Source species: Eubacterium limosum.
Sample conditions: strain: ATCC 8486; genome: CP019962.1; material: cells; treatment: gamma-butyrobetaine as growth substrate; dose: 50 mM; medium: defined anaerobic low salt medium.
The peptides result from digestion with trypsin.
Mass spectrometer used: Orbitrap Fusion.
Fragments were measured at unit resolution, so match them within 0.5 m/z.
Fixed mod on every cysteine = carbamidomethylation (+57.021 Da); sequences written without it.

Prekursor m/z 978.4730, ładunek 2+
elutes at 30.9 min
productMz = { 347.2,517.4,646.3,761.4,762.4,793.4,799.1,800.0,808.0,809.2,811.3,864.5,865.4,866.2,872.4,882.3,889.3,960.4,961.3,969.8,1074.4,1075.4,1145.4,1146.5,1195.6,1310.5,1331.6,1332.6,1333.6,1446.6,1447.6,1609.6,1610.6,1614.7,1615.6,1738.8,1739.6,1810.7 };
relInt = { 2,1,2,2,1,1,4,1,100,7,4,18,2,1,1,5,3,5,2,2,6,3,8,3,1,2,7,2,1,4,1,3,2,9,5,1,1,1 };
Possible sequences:
1) VEIPADWANAQDEAVEAK (firm, 99%)
PTMs: none
Chemical formula: C85H130N22O31
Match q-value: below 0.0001
From protein: Pyruvate:ferredoxin oxidoreductase (nifJ, A0AAC9W427)
Protein's organism: Eubacterium limosum
Precursor neutral mass: 1954.931 Da
Residues whose order the peaks leave open: V1-E2, P4-A5, E13-V15, E16-K18
What each peak is:
| m/z | ion |
|---|---|
| 808.0 | y15^2 |
| 864.5 | y16^2 |
| 1614.7 | y15 |
| 1145.4 | y11 |
| 1331.6 | y12 |
| 1074.4 | y10 |
| 1615.6 | y15 isotope |
| 882.3 | b8 |
| 960.4 | y9 |
| 1446.6 | y13 |
| 811.3 | b7 |
| 1146.5 | y11 isotope |
| 1075.4 | y10 isotope |
| 1609.6 | b15 |
| 889.3 | y8 |
| 1610.6 | b15 isotope |
| 1332.6 | y12 isotope |
| 646.3 | y6 |
| 761.4 | y7 |
| 347.2 | y3 |
| 1310.5 | b12 |
| 961.3 | y9 isotope |
| 1447.6 | y13 isotope |
| 872.4 | y8-NH3 |
| 1195.6 | b11 |
| 793.4 | b7-H2O |
| 762.4 | y7 isotope |